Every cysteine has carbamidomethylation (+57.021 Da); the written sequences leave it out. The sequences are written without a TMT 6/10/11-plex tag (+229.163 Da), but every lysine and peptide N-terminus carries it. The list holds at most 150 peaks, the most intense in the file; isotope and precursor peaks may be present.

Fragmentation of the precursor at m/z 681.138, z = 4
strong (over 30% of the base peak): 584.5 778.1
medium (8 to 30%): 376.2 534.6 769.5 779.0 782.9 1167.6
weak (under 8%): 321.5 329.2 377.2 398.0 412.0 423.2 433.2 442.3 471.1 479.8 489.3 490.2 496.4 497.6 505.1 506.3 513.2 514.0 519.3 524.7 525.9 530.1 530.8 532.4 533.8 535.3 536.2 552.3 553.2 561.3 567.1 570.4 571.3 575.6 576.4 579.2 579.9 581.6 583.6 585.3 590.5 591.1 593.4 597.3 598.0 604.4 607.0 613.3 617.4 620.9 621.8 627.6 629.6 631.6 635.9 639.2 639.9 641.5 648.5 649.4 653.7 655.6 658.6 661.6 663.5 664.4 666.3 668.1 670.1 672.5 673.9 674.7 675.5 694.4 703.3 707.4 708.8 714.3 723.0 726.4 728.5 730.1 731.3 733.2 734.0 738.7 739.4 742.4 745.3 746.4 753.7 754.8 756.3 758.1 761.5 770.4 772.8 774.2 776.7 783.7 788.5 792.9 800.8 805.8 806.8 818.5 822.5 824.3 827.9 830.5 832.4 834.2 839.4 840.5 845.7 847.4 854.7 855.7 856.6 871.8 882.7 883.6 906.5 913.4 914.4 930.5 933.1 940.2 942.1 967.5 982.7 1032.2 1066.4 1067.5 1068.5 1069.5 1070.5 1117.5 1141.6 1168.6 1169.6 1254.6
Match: VLNGPEGDGVPEAVVTLNNQIK (confidence 99%)
Molecular formula: C114[13C]8H203N29[15N]2O38
Calculated monoisotopic mass: 2720.5114 Da
Measured neutral mass: 2720.523 Da
Residues the ladder does not order: V1-G9, P11-V14, V15-T16, L17-Q20
Fragment assignments: 376.2 (y1), 377.2 (y1 iso1), 479.8 (y6++), 489.3 (y2), 490.2 (y2 iso1), 534.6 (b9++), 584.5 (b10++), 778.1 (y12++), 782.9 (b14++), 882.7 (b16++), 1068.5 (b9), 1069.5 (b9 iso1), 1167.6 (b10), 1168.6 (b10 iso1)

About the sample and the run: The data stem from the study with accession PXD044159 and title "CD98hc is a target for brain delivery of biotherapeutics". The sample analysed here came from Homo sapiens. Proteins were subjected to digestion with trypsin. Spectra from Orbitrap Fusion, fragmentation method CID. MS2 resolution: low (0.5 m/z tolerance).